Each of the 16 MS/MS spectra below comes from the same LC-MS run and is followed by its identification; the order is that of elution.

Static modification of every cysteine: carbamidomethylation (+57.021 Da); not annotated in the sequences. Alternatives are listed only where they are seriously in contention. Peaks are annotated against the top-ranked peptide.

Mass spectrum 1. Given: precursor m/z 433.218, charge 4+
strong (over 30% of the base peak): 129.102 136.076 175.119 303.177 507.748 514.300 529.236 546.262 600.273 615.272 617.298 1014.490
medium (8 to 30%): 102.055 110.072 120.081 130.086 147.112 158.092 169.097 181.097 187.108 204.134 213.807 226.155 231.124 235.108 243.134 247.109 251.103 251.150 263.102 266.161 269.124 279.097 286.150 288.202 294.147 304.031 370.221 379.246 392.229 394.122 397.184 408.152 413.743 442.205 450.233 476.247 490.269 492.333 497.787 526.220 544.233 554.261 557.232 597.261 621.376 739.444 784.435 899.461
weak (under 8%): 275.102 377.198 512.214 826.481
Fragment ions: 175.119: y1; 303.177: y2; 546.262: y4; 617.298: y5; 266.161: b2; 379.246: b3; 492.333: b4; 621.376: b5; 784.435: b6; 899.461: b7; 450.233: b7 2+; 1014.490: b8; 507.748: b8 2+; 158.092: y1-NH3; 286.150: y2-NH3; 529.236: y4-NH3; 600.273: y5-NH3; 243.134: int. LE; 251.103: int. YD-CO; 251.150: int. HL; 279.097: int. YD; 394.122: int. YDD; 102.055: immonium E; 110.072: immonium H; 136.076: immonium Y
Candidates:
1) KHLLEYDDVANEQR (99%)

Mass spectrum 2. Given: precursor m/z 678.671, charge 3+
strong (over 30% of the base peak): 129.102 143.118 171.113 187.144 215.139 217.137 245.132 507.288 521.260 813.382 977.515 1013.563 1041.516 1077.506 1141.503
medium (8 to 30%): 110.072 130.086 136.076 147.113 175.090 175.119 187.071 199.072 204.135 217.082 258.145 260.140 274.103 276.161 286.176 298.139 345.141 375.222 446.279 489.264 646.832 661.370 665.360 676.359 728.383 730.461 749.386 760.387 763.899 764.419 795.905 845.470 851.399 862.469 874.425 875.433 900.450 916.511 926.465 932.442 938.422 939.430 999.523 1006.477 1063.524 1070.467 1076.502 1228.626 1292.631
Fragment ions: 147.113: y1; 375.222: y3; 813.382: y7; 926.465: y8; 1063.524: y9; 1292.631: y11; 760.387: y14 2+; 795.905: y15 2+; 932.442: y18 2+; 171.113: b2; 258.145: b3; 129.102: y1-H2O; 130.086: y1-NH3; 749.386: y7-CH4SO; 862.469: y8-CH4SO; 999.523: y9-CH4SO; 1228.626: y11-CH4SO; 728.383: y14-CH4SO 2+; 763.899: y15-CH4SO 2+; 900.450: y18-CH4SO 2+; 143.118: a2; 274.103: int. SGE; 345.141: int. ASGE; 110.072: immonium H; 136.076: immonium Y
Candidates:
1) VASGEAGGITQHIGAYM[Oxidation]VEK (99%)

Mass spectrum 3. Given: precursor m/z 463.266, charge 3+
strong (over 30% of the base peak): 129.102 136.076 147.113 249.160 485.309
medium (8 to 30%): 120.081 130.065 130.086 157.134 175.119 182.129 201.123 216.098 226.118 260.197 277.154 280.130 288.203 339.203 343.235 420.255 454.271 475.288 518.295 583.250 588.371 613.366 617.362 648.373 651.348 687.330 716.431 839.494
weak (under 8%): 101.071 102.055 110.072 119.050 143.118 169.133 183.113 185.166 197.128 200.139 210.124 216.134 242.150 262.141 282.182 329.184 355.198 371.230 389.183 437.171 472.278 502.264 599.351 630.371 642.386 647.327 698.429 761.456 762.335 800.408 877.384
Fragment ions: 147.113: y1; 260.197: y2; 475.288: y4; 588.371: y5; 687.330: b7; 800.408: b8; 129.102: y1-H2O; 130.086: y1-NH3; 371.230: y3-NH3; 210.124: b3-H2O; 200.139: a3; 101.071: immonium Q; 102.055: immonium E
Candidates:
1) GGLSKDELISQIK (90%)

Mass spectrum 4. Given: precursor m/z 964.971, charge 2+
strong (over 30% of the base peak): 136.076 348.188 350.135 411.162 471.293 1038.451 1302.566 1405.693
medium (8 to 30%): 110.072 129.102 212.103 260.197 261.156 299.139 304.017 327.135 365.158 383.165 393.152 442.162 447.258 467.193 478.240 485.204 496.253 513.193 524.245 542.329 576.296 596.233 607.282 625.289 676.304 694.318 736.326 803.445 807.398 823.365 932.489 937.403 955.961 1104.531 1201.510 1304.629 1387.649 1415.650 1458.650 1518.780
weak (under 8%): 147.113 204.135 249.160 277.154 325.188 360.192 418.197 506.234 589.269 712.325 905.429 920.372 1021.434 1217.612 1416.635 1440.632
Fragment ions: 147.113: y1; 260.197: y2; 471.293: y4; 542.329: y5; 803.445: y8; 932.489: y9; 1104.531: y11; 1217.612: y12; 1405.693: y14; 1518.780: y15; 411.162: b4; 524.245: b5; 625.289: b6; 712.325: b7; 694.318: b14 2+; 1458.650: b15; 129.102: y1-H2O; 393.152: b4-H2O; 506.234: b5-H2O; 607.282: b6-H2O; 807.398: b8-H2O; 1440.632: b15-H2O; 383.165: a4; 496.253: a5; 955.961: precursor-H2O 2+; 325.188: int. PNL; 110.072: immonium H
Candidates:
1) ESGHITSIGDEGGFAPNLK (99%)
Likely co-fragmented peptide: ADYYLTYTNSCEVSGGK (2+), giving 204.135: y2; 261.156: y3; 348.188: y4; 350.135: b3; 447.258: y5; 576.296: y6; 736.326: y7; 823.365: y8; 937.403: y9; 1038.451: y10; 1201.510: y11; 1302.566: y12; 1415.650: y13

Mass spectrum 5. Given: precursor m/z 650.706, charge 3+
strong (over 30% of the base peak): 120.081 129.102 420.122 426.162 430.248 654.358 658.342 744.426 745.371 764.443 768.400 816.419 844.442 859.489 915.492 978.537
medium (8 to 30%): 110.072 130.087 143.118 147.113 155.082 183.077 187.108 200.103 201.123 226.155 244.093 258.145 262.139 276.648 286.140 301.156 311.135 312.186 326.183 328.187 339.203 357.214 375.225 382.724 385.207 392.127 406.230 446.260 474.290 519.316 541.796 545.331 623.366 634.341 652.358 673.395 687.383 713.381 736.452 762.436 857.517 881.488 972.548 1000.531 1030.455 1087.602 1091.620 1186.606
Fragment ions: 147.113: y1; 406.230: y4; 519.316: y5; 634.341: y6; 762.436: y7; 859.489: y8; 430.248: y8 2+; 1087.602: y10; 276.648: b6 2+; 326.183: b7 2+; 764.443: b8; 382.724: b8 2+; 978.537: b10; 1091.620: b11; 129.102: y1-H2O; 130.087: y1-NH3; 744.426: y7-H2O; 736.452: a8; 328.187: int. LVD; 357.214: int. KDI
Candidates:
1) SGRPGPVLVDIPKDITGTK (99%)
Likely co-fragmented peptide: LGDVVENVDLAR (2+), giving 286.140: b3; 385.207: b4; 687.383: y6; 816.419: y7; 915.492: y8; 1186.606: y11

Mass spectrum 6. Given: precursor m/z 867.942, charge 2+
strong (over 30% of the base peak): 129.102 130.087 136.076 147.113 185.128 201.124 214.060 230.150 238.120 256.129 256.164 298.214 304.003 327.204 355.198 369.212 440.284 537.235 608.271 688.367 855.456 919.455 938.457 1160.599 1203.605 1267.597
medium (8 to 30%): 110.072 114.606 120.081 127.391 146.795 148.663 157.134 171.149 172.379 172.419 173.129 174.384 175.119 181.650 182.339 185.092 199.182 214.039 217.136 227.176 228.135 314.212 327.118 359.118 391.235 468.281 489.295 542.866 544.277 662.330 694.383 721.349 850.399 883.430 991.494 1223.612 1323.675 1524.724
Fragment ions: 147.113: y1; 537.235: y5; 608.271: y6; 721.349: y7; 919.455: y9; 1267.597: y12; 1524.724: y15; 369.212: b4; 468.281: b5; 688.367: b7; 129.102: y1-H2O; 130.087: y1-NH3; 855.456: y9-CH4SO; 1203.605: y12-CH4SO; 440.284: a5; 228.135: int. AVG; 238.120: int. PSA-H2O; 256.129: int. PSA; 355.198: int. PSAV; 136.076: immonium Y
Candidates:
1) IPSAVGYQPTLAGEM[Oxidation]GK (99%)

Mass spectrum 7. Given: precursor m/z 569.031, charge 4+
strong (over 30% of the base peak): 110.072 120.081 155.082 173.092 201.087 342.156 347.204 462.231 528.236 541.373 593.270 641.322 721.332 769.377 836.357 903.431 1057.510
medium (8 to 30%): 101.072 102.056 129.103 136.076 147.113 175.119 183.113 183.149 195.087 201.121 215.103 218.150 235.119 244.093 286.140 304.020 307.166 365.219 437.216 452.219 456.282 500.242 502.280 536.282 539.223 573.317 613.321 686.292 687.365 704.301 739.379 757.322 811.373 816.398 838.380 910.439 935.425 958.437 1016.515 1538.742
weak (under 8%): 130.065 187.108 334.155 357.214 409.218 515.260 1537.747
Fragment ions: 147.113: y1; 218.150: y2; 365.219: y3; 183.113: y3 2+; 502.280: y4; 573.317: y5; 687.365: y6; 816.398: y7; 903.431: y8; 452.219: y8 2+; 1016.515: y9; 1537.747: y14; 769.377: y14 2+; 201.087: b2; 129.103: y1-H2O; 201.121: y2-NH3; 173.092: a2; 286.140: int. VDA; 437.216: int. DAIH; 102.056: immonium E; 110.072: immonium H; 120.081: immonium F; 136.076: immonium Y; 1538.742: y14 M+1
Candidates:
1) AEVDAIHPGYGFLSENAHFAK (99%)
Likely co-fragmented peptide: GHFWIQVDQMDTAR (3+), giving 175.119: y1; 195.087: b2; 342.156: b3; 347.204: y3; 462.231: y4; 528.236: b4; 593.270: y5; 641.322: b5; 721.332: y6; 836.357: y7; 935.425: y8

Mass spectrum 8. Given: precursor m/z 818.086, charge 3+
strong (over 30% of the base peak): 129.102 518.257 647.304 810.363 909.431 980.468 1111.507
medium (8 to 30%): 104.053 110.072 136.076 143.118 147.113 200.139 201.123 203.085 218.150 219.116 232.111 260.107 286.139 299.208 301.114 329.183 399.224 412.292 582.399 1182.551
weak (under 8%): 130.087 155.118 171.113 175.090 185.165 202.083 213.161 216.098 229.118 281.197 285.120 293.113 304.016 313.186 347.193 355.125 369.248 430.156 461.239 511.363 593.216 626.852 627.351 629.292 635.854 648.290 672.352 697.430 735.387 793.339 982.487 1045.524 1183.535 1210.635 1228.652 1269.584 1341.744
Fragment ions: 147.113: y1; 218.150: y2; 347.193: y3; 461.239: y4; 518.257: y5; 647.304: y6; 810.363: y7; 909.431: y8; 980.468: y9; 1111.507: y10; 1182.551: y11; 1269.584: y12; 200.139: b2; 299.208: b3; 412.292: b4; 582.399: b6; 697.430: b7; 635.854: b13 2+; 1341.744: b14; 129.102: y1-H2O; 130.087: y1-NH3; 201.123: y2-NH3; 329.183: y3-H2O; 629.292: y6-H2O; 793.339: y7-NH3; 281.197: b3-H2O; 626.852: b13-H2O 2+; 143.118: int. IG-CO; 171.113: int. IG; 175.090: int. AM-CO; 185.165: int. VI-CO; 202.083: int. NS; 203.085: int. AM; 213.161: int. VI; 216.098: int. TN; 229.118: int. ID; 286.139: int. GID; 293.113: int. YE; 301.114: int. EGN; 399.224: int. IGID; 430.156: int. EGNE; 104.053: immonium M; 136.076: immonium Y; 627.351: b13-H2O 2+ M+1
Candidates:
1) AKVIGIDLGTTNSAMAVYEGNEAK (99%)

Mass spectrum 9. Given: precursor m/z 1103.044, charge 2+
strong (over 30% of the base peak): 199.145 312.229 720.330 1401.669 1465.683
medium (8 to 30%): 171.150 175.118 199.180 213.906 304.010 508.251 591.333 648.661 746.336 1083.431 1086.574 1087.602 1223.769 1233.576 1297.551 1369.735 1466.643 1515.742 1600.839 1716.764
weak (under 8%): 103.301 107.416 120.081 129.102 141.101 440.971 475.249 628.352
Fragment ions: 175.118: y1; 508.251: y4; 720.330: y6; 1083.431: y9; 1297.551: y11; 1465.683: y13; 199.145: b2; 312.229: b3; 1233.576: y11-CH4SO; 1401.669: y13-CH4SO; 171.150: a2; 120.081: immonium F
Candidates:
1) VVLINSNPATIM[Oxidation]TDPDFADR (90%)

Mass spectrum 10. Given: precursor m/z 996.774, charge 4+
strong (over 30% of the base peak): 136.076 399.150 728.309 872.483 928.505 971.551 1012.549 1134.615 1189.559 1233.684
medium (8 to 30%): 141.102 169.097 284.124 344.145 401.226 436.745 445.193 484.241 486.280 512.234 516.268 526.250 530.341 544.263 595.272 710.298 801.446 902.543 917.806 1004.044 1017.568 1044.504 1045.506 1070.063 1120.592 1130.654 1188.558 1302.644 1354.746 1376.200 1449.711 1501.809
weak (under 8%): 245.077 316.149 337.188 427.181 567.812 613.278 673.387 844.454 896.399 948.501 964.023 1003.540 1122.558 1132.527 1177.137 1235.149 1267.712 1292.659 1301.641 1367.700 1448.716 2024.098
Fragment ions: 530.341: y4; 902.543: y8; 1017.568: y9; 1130.654: y10; 1267.712: y11; 1354.746: y12; 1501.809: y13; 844.454: y15 2+; 928.505: y17 2+; 964.023: y18 2+; 2024.098: y19; 1012.549: y19 2+; 1070.063: y20 2+; 1120.592: y21 2+; 1177.137: y22 2+; 1376.200: y26 2+; 917.806: y26 3+; 673.387: b7; 801.446: b8; 401.226: b8 2+; 872.483: b9; 436.745: b9 2+; 971.551: b10; 486.280: b10 2+; 1134.615: b11; 567.812: b11 2+; 1233.684: b12; 1003.540: y19-H2O 2+; 1004.044: y19-NH3 2+; 1367.700: y26-NH3 2+; 169.097: b2-NH3; 284.124: int. PAD; 337.188: int. PAPA; 344.145: int. DDL; 399.150: int. PADD; 445.193: int. DDLT; 512.234: int. PADDL; 613.278: int. PADDLT; 136.076: immonium Y
Candidates:
1) KGSITSVQAVYVPADDLTDPAPASVFSHLDATTVLNRK (99%)

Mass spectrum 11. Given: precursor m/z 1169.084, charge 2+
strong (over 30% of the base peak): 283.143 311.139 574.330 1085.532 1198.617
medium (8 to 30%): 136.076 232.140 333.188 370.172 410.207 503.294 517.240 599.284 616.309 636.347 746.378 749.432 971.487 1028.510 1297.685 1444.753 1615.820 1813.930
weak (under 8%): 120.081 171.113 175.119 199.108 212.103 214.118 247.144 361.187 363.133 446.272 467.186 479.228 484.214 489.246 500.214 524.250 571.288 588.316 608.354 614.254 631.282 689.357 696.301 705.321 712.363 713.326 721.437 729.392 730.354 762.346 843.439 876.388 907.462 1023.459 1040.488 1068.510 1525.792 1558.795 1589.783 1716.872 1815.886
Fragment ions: 175.119: y1; 232.140: y2; 333.188: y3; 446.272: y4; 503.294: y5; 574.330: y6; 689.357: y7; 746.378: y8; 971.487: y10; 1028.510: y11; 1085.532: y12; 1198.617: y13; 1297.685: y14; 1444.753: y15; 1558.795: y16; 1615.820: y17; 1716.872: y18; 1813.930: y19; 907.462: y19 2+; 311.139: b2; 410.207: b3; 524.250: b4; 1040.488: b9; 1068.510: y12-NH3; 705.321: b6-NH3; 762.346: b7-NH3; 876.388: b8-NH3; 1023.459: b9-NH3; 283.143: a2; 171.113: int. IG; 199.108: int. PT; 212.103: int. NP; 214.118: int. VN; 247.144: int. FV; 361.187: int. FVN; 370.172: int. NPTG; 517.240: int. PTGNF; 616.309: int. PTGNFV; 120.081: immonium F; 136.076: immonium Y
Candidates:
1) YFVNPTGNFVIGGPQGDAGLTGR (99%)

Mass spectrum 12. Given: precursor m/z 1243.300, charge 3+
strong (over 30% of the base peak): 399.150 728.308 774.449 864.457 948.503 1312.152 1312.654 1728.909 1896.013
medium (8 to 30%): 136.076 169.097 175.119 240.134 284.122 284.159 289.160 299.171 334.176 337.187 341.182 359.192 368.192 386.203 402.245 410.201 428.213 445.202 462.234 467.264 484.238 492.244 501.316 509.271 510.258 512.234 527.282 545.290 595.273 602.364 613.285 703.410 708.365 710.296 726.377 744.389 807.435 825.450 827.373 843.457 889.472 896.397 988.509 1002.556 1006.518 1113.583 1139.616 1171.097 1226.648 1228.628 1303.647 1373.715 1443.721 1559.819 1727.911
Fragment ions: 175.119: y1; 289.160: y2; 402.245: y3; 501.316: y4; 602.364: y5; 703.410: y6; 774.449: y7; 889.472: y8; 1002.556: y9; 1139.616: y10; 1226.648: y11; 1373.715: y12; 1559.819: y14; 1727.911: y16; 864.457: y16 2+; 1896.013: y18; 948.503: y18 2+; 1312.152: y25 2+; 359.192: b4; 545.290: b6; 744.389: b8; 843.457: b9; 1006.518: b10; 1303.647: y25-NH3 2+; 240.134: b3-H2O; 341.182: b4-H2O; 428.213: b5-H2O; 527.282: b6-H2O; 726.377: b8-H2O; 825.450: b9-H2O; 988.509: b10-H2O; 169.097: int. PA; 284.122: int. PAD; 299.171: int. VQA; 334.176: int. AVY; 337.187: int. PAPA; 386.203: int. SVQA; 399.150: int. PADD; 462.234: int. QAVY; 512.234: int. PADDL; 613.285: int. PADDLT; 136.076: immonium Y; 1312.654: y25 2+ M+1; 1728.909: y16 M+1
Candidates:
1) GSITSVQAVYVPADDLTDPAPASVFSHLDATTVLNR (99%)

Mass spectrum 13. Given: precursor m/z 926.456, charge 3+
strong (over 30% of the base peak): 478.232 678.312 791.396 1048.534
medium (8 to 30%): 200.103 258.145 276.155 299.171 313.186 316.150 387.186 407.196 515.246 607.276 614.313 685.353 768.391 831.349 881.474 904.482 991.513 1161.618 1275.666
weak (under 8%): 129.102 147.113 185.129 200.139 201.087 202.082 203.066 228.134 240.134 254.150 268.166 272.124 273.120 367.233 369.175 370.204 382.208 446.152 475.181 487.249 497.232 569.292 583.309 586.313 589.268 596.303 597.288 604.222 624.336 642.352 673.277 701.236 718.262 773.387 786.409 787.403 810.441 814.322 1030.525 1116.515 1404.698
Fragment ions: 147.113: y1; 276.155: y2; 407.196: y3; 478.232: y4; 607.276: y5; 678.312: y6; 791.396: y7; 904.482: y8; 991.513: y9; 1048.534: y10; 1161.618: y11; 1275.666: y12; 1404.698: y13; 203.066: b2; 316.150: b3; 387.186: b4; 515.246: b5; 614.313: b6; 685.353: b7; 129.102: y1-H2O; 258.145: y2-H2O; 589.268: y5-H2O; 773.387: y7-H2O; 1030.525: y10-H2O; 369.175: b4-H2O; 497.232: b5-H2O; 596.303: b6-H2O; 597.288: b6-NH3; 768.391: b8-H2O; 881.474: b9-H2O; 487.249: a5; 185.129: int. IA; 200.103: int. AQ; 200.139: int. QV-CO; 201.087: int. AE; 202.082: int. NS; 228.134: int. QV; 272.124: int. AEA; 273.120: int. SAN; 299.171: int. AQV; 313.186: int. IAQ; 446.152: int. NSDE
Candidates:
1) SDIAQVATISANSDENIGSLIAEAMEK (99%)

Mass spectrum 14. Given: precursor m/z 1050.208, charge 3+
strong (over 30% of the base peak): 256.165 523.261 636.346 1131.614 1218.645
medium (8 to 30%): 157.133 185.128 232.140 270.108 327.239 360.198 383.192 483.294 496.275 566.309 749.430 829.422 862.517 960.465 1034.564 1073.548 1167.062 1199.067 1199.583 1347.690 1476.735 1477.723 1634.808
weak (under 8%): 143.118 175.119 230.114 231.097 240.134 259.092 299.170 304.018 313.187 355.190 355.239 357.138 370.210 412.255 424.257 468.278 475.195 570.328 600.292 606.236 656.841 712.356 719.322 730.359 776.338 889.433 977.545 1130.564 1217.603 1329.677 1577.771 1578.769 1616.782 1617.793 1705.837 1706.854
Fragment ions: 175.119: y1; 232.140: y2; 360.198: y3; 523.261: y4; 636.346: y5; 749.430: y6; 862.517: y7; 977.545: y8; 1034.564: y9; 1131.614: y10; 566.309: y10 2+; 1218.645: y11; 1347.690: y12; 1476.735: y13; 1577.771: y14; 1634.808: y15; 1705.837: y16; 185.128: b2; 256.165: b3; 355.239: b4; 412.255: b5; 483.294: b6; 570.328: b7; 730.359: b8; 829.422: b9; 960.465: b10; 1073.548: b11; 1130.564: b12; 1217.603: b13; 1329.677: y12-H2O; 1616.782: y15-H2O; 1617.793: y15-NH3; 1199.583: b13-H2O; 157.133: a2; 327.239: a4; 230.114: int. AGT; 231.097: int. TE; 259.092: int. EE; 270.108: int. PGD; 299.170: int. AVGA; 357.138: int. SPGD; 383.192: int. PGDL; 496.275: int. PGDLI; 1578.769: y14 M+1; 1706.854: y16 M+1
Candidates:
1) ALAVGASCVMIGSLLAGTEESPGDLIIYQGR (99%)

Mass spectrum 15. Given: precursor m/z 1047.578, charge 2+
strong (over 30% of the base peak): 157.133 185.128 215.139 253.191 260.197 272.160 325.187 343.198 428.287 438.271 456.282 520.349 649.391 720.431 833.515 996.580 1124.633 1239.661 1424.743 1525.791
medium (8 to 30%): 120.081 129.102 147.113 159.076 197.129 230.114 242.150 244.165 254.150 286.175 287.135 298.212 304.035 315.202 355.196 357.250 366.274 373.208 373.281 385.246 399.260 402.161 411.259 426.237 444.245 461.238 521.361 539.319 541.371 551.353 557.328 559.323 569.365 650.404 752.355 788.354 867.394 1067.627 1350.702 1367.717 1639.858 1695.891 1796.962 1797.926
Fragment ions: 147.113: y1; 260.197: y2; 373.281: y3; 520.349: y4; 649.391: y5; 720.431: y6; 833.515: y7; 996.580: y8; 1124.633: y10; 1239.661: y11; 1367.717: y12; 1424.743: y13; 1525.791: y14; 1695.891: y16; 185.128: b2; 298.212: b3; 399.260: b4; 456.282: b5; 569.365: b6; 129.102: y1-H2O; 1350.702: y12-NH3; 438.271: b5-H2O; 551.353: b6-H2O; 157.133: a2; 428.287: a5; 541.371: a6; 159.076: int. TG; 197.129: int. IT-H2O; 215.139: int. IT; 254.150: int. ITG-H2O; 272.160: int. ITG; 287.135: int. TGQ; 373.208: int. TGIT; 385.246: int. LITG; 402.161: int. TGQD; 461.238: int. LAEF; 120.081: immonium F
Candidates:
1) ALITGITGQDGAYLAEFLLK (99%)

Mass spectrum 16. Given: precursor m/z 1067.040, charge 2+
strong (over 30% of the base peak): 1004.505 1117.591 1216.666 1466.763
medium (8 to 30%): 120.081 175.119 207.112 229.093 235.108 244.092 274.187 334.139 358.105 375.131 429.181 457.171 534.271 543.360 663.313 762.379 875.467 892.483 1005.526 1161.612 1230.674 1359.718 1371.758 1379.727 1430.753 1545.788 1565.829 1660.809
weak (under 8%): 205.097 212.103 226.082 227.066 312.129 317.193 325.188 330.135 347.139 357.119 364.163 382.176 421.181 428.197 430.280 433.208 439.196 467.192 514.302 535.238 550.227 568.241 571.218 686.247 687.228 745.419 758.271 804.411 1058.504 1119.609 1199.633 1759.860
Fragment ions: 175.119: y1; 317.193: y3; 430.280: y4; 543.360: y5; 745.419: y7; 892.483: y8; 1119.609: y10; 1216.666: y11; 1379.727: y12; 1466.763: y13; 1565.829: y14; 235.108: b2; 382.176: b3; 439.196: b4; 568.241: b5; 875.467: y8-NH3; 1199.633: y11-NH3; 364.163: b3-H2O; 550.227: b5-H2O; 207.112: a2; 205.097: int. FG; 212.103: int. PN; 325.188: int. PNL; 334.139: int. FGE; 433.208: int. FGEV; 120.081: immonium F
Candidates:
1) SFFGEVSYPNLFSDILAAR (99%)
Likely co-fragmented peptide: QDMVDDAELLELVEMEVR (2+), giving 244.092: b2; 274.187: y2; 375.131: b3; 534.271: y4; 663.313: y5; 762.379: y6; 1004.505: y8; 1117.591: y9; 1230.674: y10; 1359.718: y11; 1430.753: y12; 1545.788: y13; 1660.809: y14

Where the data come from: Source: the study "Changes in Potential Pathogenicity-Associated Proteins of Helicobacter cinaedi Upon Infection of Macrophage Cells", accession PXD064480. The sample was taken from Helicobacter cinaedi CCUG 18818 = ATCC BAA-847. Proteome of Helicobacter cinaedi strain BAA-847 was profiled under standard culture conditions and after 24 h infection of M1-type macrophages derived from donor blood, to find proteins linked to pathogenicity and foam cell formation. Experimental condition: strain: ATCC BAA-847. The digesting enzyme was trypsin. The experiment used Q Exactive HF as its mass spectrometer.